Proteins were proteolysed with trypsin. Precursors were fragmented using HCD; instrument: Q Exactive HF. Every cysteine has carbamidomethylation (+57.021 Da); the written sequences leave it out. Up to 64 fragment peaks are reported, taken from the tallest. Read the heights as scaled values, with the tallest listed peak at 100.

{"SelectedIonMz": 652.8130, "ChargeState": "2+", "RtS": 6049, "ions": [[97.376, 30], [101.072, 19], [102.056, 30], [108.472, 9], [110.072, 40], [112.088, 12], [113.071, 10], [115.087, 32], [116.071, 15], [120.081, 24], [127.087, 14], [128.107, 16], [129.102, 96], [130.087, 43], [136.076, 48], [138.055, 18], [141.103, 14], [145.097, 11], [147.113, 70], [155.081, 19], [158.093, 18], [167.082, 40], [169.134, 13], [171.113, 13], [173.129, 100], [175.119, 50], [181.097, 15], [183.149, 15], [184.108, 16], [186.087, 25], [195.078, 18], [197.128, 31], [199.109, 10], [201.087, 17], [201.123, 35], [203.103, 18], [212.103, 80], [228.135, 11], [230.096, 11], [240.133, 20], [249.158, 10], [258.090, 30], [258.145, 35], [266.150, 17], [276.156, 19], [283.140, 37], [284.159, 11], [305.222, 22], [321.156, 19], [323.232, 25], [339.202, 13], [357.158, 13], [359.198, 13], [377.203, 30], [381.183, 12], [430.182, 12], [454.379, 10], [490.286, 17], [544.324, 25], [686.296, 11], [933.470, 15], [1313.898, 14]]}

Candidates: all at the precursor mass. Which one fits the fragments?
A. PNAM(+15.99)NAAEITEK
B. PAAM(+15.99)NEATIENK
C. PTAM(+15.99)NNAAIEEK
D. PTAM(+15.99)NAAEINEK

A, which is PNAM(+15.99)NAAEITEK. Matched b and y ions stand at 7 for A, 2 for B, 3 for C and 3 for D.

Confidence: secure
Peaks accounted for: 147.113 = y1 | 276.156 = y2 | 377.203 = y3 | 490.286 = y4 | 212.103 = b2 | 283.140 = b3 | 686.296 = b7 | 129.102 = y1-18 | 130.087 = y1-17 | 258.145 = y2-18 | 195.078 = b2-17 | 184.108 = a2 | 102.056 = imm. E